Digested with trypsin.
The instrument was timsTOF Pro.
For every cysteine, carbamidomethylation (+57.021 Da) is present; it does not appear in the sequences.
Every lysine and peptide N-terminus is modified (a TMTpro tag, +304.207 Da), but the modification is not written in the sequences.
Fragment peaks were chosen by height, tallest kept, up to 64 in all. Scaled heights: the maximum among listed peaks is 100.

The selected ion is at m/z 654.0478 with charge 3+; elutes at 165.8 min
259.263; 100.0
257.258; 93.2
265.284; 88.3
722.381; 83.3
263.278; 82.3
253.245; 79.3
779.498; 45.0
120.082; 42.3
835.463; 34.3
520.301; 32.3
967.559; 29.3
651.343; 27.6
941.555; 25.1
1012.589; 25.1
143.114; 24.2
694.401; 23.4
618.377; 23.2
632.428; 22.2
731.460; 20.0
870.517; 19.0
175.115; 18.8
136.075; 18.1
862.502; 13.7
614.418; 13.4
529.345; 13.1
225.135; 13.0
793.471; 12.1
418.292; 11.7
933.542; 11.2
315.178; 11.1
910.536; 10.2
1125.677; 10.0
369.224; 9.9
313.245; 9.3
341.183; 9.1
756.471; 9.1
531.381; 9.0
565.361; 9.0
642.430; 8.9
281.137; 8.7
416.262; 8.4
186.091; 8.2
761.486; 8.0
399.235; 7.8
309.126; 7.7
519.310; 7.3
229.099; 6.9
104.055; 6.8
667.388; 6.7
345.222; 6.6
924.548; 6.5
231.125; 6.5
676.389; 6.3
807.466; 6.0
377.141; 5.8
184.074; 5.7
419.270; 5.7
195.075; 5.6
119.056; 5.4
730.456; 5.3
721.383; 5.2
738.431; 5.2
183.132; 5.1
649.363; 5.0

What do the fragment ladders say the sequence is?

The 3+ precursor ion, m/z 654.0478, has neutral mass 1959.122 Da.

From the C-terminus, the y series, with water plus one proton (19.018) as its origin:
y 345.222: +326.204 = residues not identified by this step
y 416.262: +71.040 = A
y 529.345: +113.083 = L/I
y 642.430: +113.085 = L/I
y 756.471: +114.041 = N
y 870.517: +114.046 = N
y 941.555: +71.038 = A
y 1012.589: +71.034 = A
y 1125.677: +113.088 = L/I
Last y ion to whole peptide (MH+): 834.45 = residues not identified by this step

The b ions, taken from the N-terminus, build up from a proton (1.007):
b2 520.301: +519.294 = perhaps N + T, or Q + S, after taking off the terminal +304.21 (order unknown)
b3 651.343: +131.042 = M
b4 722.381: +71.038 = A
b5 835.463: +113.082 = L/I

Sequence with mass gaps: {519.294}MALLAANNLLA{326.204}. I and L are not distinguished.

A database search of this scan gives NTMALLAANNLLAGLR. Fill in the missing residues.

The gap of 519.294 is [+304.2071]-NT, calculated 519.298.
The gap of 326.204 is GLR, calculated 326.207.
Its calculated mass is 1959.126 Da, and the precursor gives 1959.122.

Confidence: very strong
Annotation: 722.381 -> b4 | 835.463 -> b5 | 520.301 -> b2 | 651.343 -> b3 | 941.555 -> y9 | 1012.589 -> y10 | 870.517 -> y8 | 529.345 -> y5 | 1125.677 -> y11 | 756.471 -> y7 | 642.430 -> y6 | 416.262 -> y4 | 399.235 -> y4-NH3 | 104.055 -> imm(M) | 345.222 -> y3 | 807.466 -> a5
Further peaks fit a co-eluting peptide: LLTFMGMAVENK/3 at m/z 654.71, with 531.381 -> b2 | 565.361 -> y2 | 632.428 -> b3 | 694.401 -> y3 | 779.498 -> b4 | 793.471 -> y4 | 910.536 -> b5 | 967.559 -> b6